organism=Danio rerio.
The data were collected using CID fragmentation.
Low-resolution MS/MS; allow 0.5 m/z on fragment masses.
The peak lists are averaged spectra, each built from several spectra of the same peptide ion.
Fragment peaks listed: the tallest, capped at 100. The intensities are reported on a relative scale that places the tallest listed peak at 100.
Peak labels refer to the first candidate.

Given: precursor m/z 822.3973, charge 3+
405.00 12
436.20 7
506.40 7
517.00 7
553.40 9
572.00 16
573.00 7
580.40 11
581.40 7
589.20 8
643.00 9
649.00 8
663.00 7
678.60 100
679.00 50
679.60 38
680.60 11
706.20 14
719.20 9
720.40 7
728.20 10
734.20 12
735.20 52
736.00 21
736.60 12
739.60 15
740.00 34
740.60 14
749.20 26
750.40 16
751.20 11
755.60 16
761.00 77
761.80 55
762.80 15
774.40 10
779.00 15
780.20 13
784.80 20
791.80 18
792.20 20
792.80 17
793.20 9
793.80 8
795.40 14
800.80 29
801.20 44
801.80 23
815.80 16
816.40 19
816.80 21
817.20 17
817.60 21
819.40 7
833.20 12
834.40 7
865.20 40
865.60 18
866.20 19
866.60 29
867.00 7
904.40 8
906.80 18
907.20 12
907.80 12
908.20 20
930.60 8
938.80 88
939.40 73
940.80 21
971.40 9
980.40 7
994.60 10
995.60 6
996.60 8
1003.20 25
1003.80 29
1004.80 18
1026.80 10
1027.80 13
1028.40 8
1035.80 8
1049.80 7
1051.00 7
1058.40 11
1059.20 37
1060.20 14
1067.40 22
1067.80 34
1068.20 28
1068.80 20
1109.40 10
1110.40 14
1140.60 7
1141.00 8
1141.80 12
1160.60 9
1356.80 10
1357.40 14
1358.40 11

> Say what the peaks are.
506.40 = y4; 517.00 = y8(2+); 589.20 = b5; 678.60 = y12(2+); 735.20 = y13(2+); 761.00 = y19(3+); 792.20 = y14(2+); 865.60 = y15(2+); 904.40 = y7; 938.80 = y16(2+); 980.40 = b17(2+); 996.60 = b8; 1003.80 = y17(2+); 1067.80 = y18(2+); 1109.40 = b9; 1141.00 = y19(2+); 1160.60 = y10; 1356.80 = y12

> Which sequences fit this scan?
LAM[Oxidation]QEFM[Oxidation]ILPVGAQNFHEAMR
Confidence: 99%

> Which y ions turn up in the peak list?
y4, y7, y8, y10, y12, y13, y14, y15, y16, y17, y18 and y19.

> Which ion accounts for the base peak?
Identity of m/z 678.60: y12(2+) - the last 12 residues (PVGAQNFHEAMR), charge 2+.